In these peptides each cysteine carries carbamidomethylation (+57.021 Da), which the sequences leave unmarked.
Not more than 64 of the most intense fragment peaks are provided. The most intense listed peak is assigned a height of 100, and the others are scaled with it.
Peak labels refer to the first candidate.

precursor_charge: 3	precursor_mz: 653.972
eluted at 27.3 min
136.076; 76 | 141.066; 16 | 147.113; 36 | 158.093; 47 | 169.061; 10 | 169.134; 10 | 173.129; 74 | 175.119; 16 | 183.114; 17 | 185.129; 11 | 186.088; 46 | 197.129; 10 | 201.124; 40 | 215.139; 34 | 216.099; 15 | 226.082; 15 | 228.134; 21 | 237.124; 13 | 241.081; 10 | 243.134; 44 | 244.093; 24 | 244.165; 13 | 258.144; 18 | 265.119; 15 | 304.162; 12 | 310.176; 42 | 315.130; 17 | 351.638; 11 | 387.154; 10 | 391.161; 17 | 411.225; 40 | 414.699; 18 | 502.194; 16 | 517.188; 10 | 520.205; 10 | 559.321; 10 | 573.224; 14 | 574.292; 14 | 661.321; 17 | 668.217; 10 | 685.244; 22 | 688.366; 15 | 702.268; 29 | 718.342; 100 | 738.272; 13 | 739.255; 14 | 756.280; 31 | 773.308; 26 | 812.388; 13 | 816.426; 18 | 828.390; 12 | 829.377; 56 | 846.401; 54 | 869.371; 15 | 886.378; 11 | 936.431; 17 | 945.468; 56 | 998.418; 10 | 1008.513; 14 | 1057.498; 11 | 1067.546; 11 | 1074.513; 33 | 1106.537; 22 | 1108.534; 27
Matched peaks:
  147.113 y1 +K
  310.176 y2 +Y
  411.225 y3 +T
  574.292 y4 +Y
  661.321 y5 +S
  718.342 y6 +G
  846.401 y7 +Q
  945.468 y8 +V
  1074.513 y9 +E
  186.088 b2 +NA
  573.224 b6
  702.268 b7 +E
  773.308 b8 +A
  828.390 y7-H2O
  829.377 y7-NH3
  414.699 y7-H2O²⁺
  169.061 b2-NH3
  226.082 b3-NH3
  685.244 b7-NH3
  756.280 b8-NH3
  869.371 b9-NH3
  158.093 a2
  185.129 internal-AL
  215.139 internal-LE-CO
  216.099 internal-AGS
  228.134 internal-VQ
  237.124 internal-YT-CO
  243.134 internal-LE
  244.093 internal-EN
  265.119 internal-YT
  315.130 internal-NEA
  136.076 imm. Y
Best candidate: NAGSENEALEVQGSYTYK (about even); else NAGSENEAIEVQGSYTYK (about even)
Probably co-isolated: SIYEQELAEAR (2+, m/z 654.83): y1 175.119, b2 201.124, y5 559.321, y6 688.366, y7 816.426, y9 1108.534

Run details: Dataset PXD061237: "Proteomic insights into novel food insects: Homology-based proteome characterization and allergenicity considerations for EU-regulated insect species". The protein sample was treated with trypsin for digestion. Acquisition instrument: Q Exactive HF.